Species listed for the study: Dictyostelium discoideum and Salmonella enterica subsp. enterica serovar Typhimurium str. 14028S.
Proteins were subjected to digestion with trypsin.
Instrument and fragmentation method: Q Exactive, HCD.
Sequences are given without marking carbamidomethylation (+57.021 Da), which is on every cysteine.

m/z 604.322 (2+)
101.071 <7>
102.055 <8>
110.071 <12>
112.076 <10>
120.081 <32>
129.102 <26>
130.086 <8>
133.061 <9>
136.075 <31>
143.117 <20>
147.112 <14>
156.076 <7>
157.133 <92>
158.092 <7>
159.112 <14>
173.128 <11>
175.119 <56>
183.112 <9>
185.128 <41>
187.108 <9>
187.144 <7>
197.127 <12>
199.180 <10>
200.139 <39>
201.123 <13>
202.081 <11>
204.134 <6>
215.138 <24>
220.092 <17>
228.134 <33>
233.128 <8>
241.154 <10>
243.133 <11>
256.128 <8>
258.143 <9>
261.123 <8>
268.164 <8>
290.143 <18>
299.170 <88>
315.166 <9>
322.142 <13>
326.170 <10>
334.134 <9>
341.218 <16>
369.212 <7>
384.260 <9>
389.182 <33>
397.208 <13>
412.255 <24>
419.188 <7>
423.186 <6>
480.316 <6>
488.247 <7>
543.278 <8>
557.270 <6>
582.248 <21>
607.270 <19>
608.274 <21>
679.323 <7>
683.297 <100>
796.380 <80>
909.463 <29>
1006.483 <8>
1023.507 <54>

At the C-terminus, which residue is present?
R (arginine).

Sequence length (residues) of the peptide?
Its length is 10 residues.

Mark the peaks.
175.119 is y1 +R | 290.143 is y2 +D | 419.188 is y3 +E | 582.248 is y4 +Y | 683.297 is y5 +T | 796.380 is y6 +I | 909.463 is y7 +L | 1023.507 is y8 +N | 185.128 is b2 +AI | 299.170 is b3 +N | 412.255 is b4 +L | 158.092 is y1-NH3 | 1006.483 is y8-NH3 | 157.133 is a2 | 384.260 is a4 | 187.144 is internal-IT-CO | 197.127 is internal-IT-H2O | 200.139 is internal-IN-CO | 215.138 is internal-IT | 228.134 is internal-IN | 341.218 is internal-INL | 102.055 is immonium E | 136.075 is immonium Y

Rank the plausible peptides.
AINLITYEDR 99%